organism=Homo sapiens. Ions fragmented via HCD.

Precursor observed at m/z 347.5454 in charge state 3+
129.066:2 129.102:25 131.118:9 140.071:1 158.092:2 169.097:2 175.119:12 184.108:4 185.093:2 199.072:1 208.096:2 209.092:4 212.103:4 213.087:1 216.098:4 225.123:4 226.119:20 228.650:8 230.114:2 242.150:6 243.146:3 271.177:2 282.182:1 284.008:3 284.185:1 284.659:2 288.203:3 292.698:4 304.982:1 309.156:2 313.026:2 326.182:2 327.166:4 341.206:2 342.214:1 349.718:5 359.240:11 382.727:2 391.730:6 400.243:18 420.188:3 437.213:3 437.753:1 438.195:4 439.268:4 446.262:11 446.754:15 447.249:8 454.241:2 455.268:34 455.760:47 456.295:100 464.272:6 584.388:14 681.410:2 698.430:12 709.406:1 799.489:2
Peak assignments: 456.295: y4, 455.760: y8-17(2+), 455.268: y8-18(2+), 400.243: y7(2+), 584.388: y5, 698.430: y6, 175.119: y1, 359.240: y3, 228.650: y4(2+), 464.272: y8(2+), 391.730: y7-17(2+), 242.150: b2, 349.718: y6(2+), 439.268: y4-17, 225.123: b2-17, 292.698: y5(2+), 212.103: QT-18 internal, 216.098: TN internal, 243.146: NK internal, 288.203: y2, 169.097: PA internal, 230.114: QT internal, 158.092: y1-17, 341.206: y6-17(2+), 681.410: y6-17, 271.177: y2-17, 284.659: b5-17(2+), 342.214: y3-17, 284.185: y5-17(2+), 282.182: PAL internal
Peptide: IQTNKPALR
ID confidence: 99%
Calculated monoisotopic mass: 1039.6138 Da
Mass error: +0.5 ppm
Explained intensity: 70%
Protein: Syntaxin-5 (STX5, Q13190)
Organism: Homo sapiens
Neutral mass: 1039.614 Da
Order taken from the database: none